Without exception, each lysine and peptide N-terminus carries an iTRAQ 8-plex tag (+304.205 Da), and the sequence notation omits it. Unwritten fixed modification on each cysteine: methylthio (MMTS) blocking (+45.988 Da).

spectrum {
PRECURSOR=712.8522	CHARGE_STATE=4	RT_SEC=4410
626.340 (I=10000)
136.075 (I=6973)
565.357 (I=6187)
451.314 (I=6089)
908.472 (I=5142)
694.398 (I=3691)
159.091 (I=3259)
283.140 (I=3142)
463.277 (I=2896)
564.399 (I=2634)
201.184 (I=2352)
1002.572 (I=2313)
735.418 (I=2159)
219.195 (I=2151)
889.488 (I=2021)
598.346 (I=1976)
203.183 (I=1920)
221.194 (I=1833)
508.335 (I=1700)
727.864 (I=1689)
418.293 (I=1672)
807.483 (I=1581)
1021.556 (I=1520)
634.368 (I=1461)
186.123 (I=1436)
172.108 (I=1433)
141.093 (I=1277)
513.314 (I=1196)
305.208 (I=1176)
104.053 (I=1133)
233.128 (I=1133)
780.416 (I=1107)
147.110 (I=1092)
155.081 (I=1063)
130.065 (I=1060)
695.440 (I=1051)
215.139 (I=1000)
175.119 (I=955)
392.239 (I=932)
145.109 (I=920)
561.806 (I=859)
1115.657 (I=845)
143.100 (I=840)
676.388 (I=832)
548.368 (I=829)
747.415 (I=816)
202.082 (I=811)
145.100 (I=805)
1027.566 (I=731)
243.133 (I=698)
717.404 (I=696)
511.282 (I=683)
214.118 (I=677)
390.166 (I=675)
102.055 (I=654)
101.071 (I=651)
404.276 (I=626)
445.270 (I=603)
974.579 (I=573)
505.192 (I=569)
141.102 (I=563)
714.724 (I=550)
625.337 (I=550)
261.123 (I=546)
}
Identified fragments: y1 (451.314), y2 (508.335), y3 (565.357), y4 (694.398), y5 (807.483), y7 (1027.566), b1 (392.239), b2 (463.277), b3 (626.340), b5 (780.416), b6 (908.472), b7 (1021.556), y4-H2O (676.388), b2-H2O (445.270), a3 (598.346), internal PG (155.081), internal SN (202.082), internal IT (215.139), internal YP-CO (233.128), internal LE (243.133), internal YP (261.123), internal PGQ (283.140), immonium Q (101.071), immonium E (102.055), immonium M (104.053), immonium Y (136.075), whole tag (305.208)
Best match: SAYPGQITSNMFCAGYLEGGK (near certain, 99%)
Precursor mass error: -2.0 ppm | Intensity explained: 58% | Backbone bonds with an ion: 12 of 20 | Neutral mass: 2847.380 Da | Residues the ladder does not order: P4-G5, T8-A14, G15-Y16
Likely also present: LSETPGLINSSPYEDGWMIK, charge 4, m/z 712.13; its peaks: y2 (564.399), b3 (634.368), y3 (695.440), b4 (735.418), b6 (889.488), b7 (1002.572), b8 (1115.657)

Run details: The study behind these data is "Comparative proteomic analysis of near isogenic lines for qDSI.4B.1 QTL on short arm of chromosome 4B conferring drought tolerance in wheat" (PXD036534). organism=Triticum aestivum. Recorded for this sample: strain: near-isogenic line pair qDSI.4B.1-8; material: flag leaf; time: 7 days after anthesis; fraction: 8. The proteins underwent trypsin digestion. Data were collected on Q Exactive HF.